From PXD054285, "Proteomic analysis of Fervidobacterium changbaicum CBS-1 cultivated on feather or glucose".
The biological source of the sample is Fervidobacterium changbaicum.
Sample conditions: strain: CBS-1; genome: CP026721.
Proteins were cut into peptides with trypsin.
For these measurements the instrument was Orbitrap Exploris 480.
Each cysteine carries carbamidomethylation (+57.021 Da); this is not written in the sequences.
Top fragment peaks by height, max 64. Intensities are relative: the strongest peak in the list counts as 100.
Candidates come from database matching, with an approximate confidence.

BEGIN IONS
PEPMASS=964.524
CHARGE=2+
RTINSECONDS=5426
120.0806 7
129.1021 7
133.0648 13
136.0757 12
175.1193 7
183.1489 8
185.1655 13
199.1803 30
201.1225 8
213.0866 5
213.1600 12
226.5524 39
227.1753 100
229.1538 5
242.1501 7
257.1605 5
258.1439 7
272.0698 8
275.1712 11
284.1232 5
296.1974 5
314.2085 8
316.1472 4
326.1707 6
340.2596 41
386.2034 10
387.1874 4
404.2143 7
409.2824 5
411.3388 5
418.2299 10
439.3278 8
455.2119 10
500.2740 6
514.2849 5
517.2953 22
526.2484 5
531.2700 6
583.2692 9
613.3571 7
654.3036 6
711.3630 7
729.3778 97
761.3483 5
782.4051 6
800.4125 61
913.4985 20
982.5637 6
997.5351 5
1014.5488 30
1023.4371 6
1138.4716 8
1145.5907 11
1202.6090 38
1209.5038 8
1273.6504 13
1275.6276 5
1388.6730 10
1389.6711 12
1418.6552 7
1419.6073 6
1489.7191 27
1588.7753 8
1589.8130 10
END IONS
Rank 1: LLIVTDAGMTIAPDLEQK, probability 0.99
Molecular formula: C85H146N20O28S; Intensity explained: 76%; Bonds covered: 14 of 17; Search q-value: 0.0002; Organism: Fervidobacterium changbaicum
Labelled peaks:
129.1021 y1-H2O
185.1655 internal-IV-CO
199.1803 a2
201.1225 internal-VT
213.0866 internal-PD
213.1600 internal-IV
227.1753 b2
257.1605 y2-H2O
258.1439 y2-NH3
275.1712 y2
284.1232 internal-APD
296.1974 internal-IVT-H2O
314.2085 internal-IVT
326.1707 internal-PDL
340.2596 b3
386.2034 y3-H2O
387.1874 y3-NH3
404.2143 y3
439.3278 b4
455.2119 internal-PDLE
500.2740 y4-NH3
517.2953 y4
583.2692 internal-PDLEQ
711.3630 y6-H2O
729.3778 y6
782.4051 y7-H2O
800.4125 y7
913.4985 y8
997.5351 b10-H2O
1014.5488 y9
1145.5907 y10
1202.6090 y11
1273.6504 y12
1388.6730 y13
1389.6711 y13 isotope
1489.7191 y14
1588.7753 y15